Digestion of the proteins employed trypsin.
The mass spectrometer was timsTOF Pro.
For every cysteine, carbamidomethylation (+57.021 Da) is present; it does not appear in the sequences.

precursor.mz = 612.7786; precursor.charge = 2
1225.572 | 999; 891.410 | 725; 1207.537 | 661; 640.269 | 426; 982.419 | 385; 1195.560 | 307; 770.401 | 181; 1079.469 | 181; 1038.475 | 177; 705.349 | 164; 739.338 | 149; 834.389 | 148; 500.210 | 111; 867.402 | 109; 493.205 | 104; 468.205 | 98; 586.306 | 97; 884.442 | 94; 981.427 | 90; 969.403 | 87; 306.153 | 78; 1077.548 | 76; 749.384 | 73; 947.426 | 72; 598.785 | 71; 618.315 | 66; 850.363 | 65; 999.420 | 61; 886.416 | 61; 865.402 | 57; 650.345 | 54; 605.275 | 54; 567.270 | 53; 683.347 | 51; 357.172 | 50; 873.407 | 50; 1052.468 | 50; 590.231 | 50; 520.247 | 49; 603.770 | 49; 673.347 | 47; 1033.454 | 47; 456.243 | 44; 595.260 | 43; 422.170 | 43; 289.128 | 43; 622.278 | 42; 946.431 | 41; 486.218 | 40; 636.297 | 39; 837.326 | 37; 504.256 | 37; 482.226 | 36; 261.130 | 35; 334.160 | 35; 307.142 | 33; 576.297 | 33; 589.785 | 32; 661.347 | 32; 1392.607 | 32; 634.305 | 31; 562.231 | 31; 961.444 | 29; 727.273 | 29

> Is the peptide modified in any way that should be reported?
None.

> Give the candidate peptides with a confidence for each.
EIDQVFADCK
P(correct): 99%
Not ruled out: nothing close

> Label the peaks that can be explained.
y2 (307.142), internal-IDQ (357.172), y3 (422.170), internal-IDQV (456.243), b4-H2O (468.205), b4 (486.218), y4 (493.205), b5-H2O (567.270), precursor-H2O++ (603.770), y5 (640.269), y6 (739.338), y7-NH3 (850.363), y7 (867.402), y8 (982.419)

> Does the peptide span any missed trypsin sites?
None.

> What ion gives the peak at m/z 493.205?
m/z 493.205 represents y4, namely the last 4 residues (ADCK), charge 1+.

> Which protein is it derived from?
ubiquitinyl hydrolase 1 (PDIGIT_LOCUS11947, A0A9W4XY06), residues 1080 to 1089.